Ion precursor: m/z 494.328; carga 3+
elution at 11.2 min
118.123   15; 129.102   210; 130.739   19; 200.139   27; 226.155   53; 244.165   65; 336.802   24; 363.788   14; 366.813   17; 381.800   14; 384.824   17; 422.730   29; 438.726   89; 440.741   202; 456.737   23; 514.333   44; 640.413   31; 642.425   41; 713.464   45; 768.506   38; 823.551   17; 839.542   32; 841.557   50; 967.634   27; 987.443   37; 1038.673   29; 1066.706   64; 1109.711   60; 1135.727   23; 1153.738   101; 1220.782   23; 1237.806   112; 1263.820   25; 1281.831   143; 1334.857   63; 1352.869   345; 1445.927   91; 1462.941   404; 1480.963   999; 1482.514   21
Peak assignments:
  244.165 y(2) +PK
  514.333 y(5) +AAK
  642.425 y(6) +K
  713.464 y(7) +A
  841.557 y(8) +K
  1066.706 y(10) +PK
  1153.738 y(11) +S
  1281.831 y(12) +K
  1352.869 y(13) +A
  200.139 b(2) +KA
  640.413 b(6)
  768.506 b(7) +K
  839.542 b(8) +A
  967.634 b(9) +K
  1038.673 b(10) +A
  1109.711 b(11) +A
  1237.806 b(12) +K
  1334.857 b(13) +P
  129.102 y(1)-H2O
  226.155 y(2)-H2O
  1135.727 y(11)-H2O
  1263.820 y(12)-H2O
  1220.782 b(12)-NH3
  1480.963 prec
Interpretation: KAKSPKKAKAAKPK
Estimated confidence: 0.99
Elemental formula: C67H125N21O16
Calculated mass: 1479.9613 Da
Bonds covered: 12 of 13
Source protein: Histone H1.4 (H1-4, P10412)
Location: 169-182
Taxon: Homo sapiens
Precursor neutral mass: 1479.962 Da

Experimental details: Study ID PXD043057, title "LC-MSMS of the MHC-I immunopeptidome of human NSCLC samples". Sample source (organism): Homo sapiens. Experimental condition: material: lung tumor tissue; clinical group: non-small cell lung carcinoma; extract: MHC class I immunoprecipitation (W6/32), eluted peptides. Digestion protocol: none (no protease). The spectra were recorded on orbitrap.